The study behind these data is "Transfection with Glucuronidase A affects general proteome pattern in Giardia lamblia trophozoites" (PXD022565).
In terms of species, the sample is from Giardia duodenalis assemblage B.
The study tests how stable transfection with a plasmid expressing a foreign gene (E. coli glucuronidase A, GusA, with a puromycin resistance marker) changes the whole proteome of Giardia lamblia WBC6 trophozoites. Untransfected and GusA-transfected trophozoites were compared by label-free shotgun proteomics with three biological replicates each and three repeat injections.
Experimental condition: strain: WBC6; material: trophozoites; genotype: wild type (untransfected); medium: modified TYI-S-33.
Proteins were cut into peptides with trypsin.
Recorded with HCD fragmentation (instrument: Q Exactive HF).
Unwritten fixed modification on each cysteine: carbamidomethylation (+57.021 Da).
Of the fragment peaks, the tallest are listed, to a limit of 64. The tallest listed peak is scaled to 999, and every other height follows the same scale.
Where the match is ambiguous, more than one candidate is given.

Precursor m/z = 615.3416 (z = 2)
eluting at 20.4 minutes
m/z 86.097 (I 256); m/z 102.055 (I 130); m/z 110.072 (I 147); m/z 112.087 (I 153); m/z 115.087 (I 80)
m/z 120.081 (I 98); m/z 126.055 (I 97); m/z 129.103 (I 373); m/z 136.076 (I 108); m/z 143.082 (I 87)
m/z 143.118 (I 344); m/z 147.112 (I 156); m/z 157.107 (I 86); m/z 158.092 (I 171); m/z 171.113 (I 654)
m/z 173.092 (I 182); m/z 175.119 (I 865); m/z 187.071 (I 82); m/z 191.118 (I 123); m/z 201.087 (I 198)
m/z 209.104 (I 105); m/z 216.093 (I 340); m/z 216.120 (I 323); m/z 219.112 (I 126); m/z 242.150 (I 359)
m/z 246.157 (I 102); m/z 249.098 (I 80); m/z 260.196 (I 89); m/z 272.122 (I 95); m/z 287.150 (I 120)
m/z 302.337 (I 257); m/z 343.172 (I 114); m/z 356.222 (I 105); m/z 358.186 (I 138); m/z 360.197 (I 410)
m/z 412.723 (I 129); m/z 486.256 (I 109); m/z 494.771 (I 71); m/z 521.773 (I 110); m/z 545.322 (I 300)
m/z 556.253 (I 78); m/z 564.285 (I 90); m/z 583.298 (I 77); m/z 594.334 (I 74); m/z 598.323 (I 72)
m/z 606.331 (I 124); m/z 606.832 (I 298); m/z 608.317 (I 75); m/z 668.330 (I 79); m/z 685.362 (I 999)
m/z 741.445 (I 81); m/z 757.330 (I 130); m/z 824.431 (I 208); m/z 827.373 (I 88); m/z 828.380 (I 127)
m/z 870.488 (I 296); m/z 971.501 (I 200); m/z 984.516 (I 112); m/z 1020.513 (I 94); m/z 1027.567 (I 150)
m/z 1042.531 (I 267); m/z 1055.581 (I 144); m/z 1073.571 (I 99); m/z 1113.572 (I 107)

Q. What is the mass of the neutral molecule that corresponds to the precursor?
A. The neutral mass is 1228.669 Da, from (m/z − 1.00728) × 2.

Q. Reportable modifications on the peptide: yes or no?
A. No.

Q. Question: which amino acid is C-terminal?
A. Arginine, i.e. R.

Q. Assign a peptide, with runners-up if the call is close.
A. VAAFRPVENAR - 0.99

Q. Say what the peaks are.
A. E immonium = 102.06, R-NH3 immonium = 112.09, int AA-CO = 115.09, F immonium = 120.08, int AA = 143.08, a2 = 143.12, y1-H2O = 157.11, y1-NH3 = 158.09, b2 = 171.11, y1 = 175.12, int AF-CO = 191.12, int AF = 219.11, b3 = 242.15, y2 = 246.16, y3-NH3 = 343.17, y3 = 360.20, y7-NH3^2+ = 412.72, y8-NH3^2+ = 486.26, y8^2+ = 494.77, y9-NH3^2+ = 521.77, b5 = 545.32, parent-H2O^2+ = 606.33, parent-NH3^2+ = 606.83, y6-NH3 = 668.33, y6 = 685.36, b7 = 741.45, y7-NH3 = 824.43, b8 = 870.49, y8-NH3 = 971.50, b9 = 984.52, a10 = 1027.57, y9-NH3 = 1042.53, b10 = 1055.58, y10-NH3 = 1113.57

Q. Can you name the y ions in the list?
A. y1, y2, y3, y6 and y8.